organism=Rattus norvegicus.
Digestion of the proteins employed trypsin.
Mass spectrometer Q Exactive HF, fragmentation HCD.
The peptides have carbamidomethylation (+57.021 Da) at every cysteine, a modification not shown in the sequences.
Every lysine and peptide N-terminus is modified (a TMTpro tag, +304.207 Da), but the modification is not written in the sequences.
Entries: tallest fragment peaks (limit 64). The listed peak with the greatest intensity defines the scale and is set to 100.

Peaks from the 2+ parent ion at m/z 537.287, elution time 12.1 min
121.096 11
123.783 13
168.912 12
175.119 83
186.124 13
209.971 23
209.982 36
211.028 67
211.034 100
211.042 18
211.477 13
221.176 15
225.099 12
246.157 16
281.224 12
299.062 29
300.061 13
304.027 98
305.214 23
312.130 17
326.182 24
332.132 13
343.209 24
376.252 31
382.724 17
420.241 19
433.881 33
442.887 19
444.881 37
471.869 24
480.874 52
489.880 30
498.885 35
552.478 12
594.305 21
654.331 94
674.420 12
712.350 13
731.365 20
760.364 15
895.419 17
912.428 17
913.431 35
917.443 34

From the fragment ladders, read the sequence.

The precursor ion at m/z 537.287 carries charge 2+, so its neutral mass is 1072.559 Da.

y ions, from the C-terminus, starting at water plus a proton (19.018):
y1 175.119: +156.101 = R
y2 246.157: +71.038 = A
y3 343.209: +97.052 = P
y(n) 654.331: +311.122 = an unresolved gap
From the last y ion up to MH+: 419.24 = D with the terminal +304.21

b series (read from the N-terminus; start 1.007, a proton):
b1 420.241: +419.234 = D with the terminal +304.21
b3 594.305: +174.064 = possibly S + S
b4 731.365: +137.060 = H
(MH+ - H2O) less the final b ion: 324.19 = an unresolved gap

So far the sequence reads D[174.064]HPAR, with masses in place of the unread parts.

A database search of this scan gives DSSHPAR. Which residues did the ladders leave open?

SS weighs 174.064, for the gap of 174.064.
The peptide's calculated mass is 1072.559 Da.

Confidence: fairly high
Assigned peaks: 175.119 is y1, 246.157 is y2, 305.214 is tag ion, 312.130 is int. SSH, 326.182 is y3-NH3, 343.209 is y3, 420.241 is b1, 594.305 is b3, 654.331 is y6, 731.365 is b4